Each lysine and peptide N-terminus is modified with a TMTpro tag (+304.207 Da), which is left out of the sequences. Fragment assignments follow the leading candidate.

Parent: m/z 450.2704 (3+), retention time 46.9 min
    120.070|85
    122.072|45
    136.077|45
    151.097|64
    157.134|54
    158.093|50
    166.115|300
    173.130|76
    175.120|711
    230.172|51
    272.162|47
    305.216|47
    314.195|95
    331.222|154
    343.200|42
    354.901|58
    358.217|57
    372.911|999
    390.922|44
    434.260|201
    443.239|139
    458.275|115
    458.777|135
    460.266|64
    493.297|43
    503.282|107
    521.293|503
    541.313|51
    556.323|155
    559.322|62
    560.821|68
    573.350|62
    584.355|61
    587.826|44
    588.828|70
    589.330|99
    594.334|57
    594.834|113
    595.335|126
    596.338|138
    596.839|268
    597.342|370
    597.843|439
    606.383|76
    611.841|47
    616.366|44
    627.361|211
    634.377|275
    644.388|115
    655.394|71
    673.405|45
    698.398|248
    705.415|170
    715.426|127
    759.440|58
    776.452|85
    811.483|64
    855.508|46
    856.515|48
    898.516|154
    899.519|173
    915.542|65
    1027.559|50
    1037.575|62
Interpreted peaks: {"y1 +R": 175.120, "y2 +R": 331.222, "y2++": 166.115, "y3 +E": 460.266, "y4 +I": 573.350, "y5 +A": 644.388, "y6 +A": 715.426, "y6++": 358.217, "y8 +SL": 915.542, "y8++": 458.275, "b1 +E": 434.260, "b2 +S": 521.293, "b3 +L": 634.377, "b4 +A": 705.415, "b5 +A": 776.452, "y1-NH3": 158.093, "y2-NH3": 314.195, "y3-NH3": 443.239, "y4-NH3": 556.323, "y5-NH3": 627.361, "y6-NH3": 698.398, "y7-NH3": 811.483, "y8-NH3": 898.516, "b2-H2O": 503.282, "b3-H2O": 616.366, "a2": 493.297, "a3": 606.383, "SLA internal": 272.162, "SLAA internal": 343.200, "intact tag": 305.216, "y8-NH3 isotope": 899.519}
Ranked matches:
1. ESLAAIERR (confidence 99%)
Mass error: +7.3 ppm | Share of listed intensity explained: 54% | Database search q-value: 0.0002 | From protein: Sodium channel protein type 1 subunit alpha (Scn1a, A2APX8) | Residues: 20-28 | Neutral mass: 1347.789 Da

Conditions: Organism(s): Mus musculus. The sample: run type: fraction series; material: cerebellum; fraction: 54. Digest: trypsin. Tandem mass spectra were obtained on Orbitrap Exploris 480 by means of HCD fragmentation.